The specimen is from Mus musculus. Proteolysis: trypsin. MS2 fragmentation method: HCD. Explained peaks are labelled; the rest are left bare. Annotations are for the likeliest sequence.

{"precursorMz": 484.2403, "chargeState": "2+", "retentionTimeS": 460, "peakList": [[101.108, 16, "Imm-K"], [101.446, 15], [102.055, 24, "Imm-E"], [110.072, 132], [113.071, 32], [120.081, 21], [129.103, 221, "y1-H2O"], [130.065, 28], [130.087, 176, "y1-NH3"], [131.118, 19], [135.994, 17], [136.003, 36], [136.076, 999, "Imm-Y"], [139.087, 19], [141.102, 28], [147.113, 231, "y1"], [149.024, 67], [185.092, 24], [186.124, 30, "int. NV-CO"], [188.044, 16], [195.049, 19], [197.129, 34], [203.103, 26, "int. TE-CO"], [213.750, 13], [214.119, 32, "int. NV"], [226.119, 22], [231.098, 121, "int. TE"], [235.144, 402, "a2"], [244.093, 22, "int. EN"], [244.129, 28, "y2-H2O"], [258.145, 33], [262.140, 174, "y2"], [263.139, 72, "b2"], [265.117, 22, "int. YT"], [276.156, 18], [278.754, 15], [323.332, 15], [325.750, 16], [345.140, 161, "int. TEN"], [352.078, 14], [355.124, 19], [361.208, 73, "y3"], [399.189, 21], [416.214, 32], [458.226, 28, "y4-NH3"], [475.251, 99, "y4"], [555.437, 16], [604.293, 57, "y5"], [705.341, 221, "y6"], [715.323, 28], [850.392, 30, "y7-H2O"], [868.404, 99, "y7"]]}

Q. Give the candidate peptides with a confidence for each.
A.
1) VYTENVDK (99%)

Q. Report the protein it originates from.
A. Extended synaptotagmin-2 (Esyt2, Q3TZZ7), residues 178 to 185.

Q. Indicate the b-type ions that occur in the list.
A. b2.

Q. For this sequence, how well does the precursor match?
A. The error is +0.2 ppm relative to the theoretical m/z of 484.2402.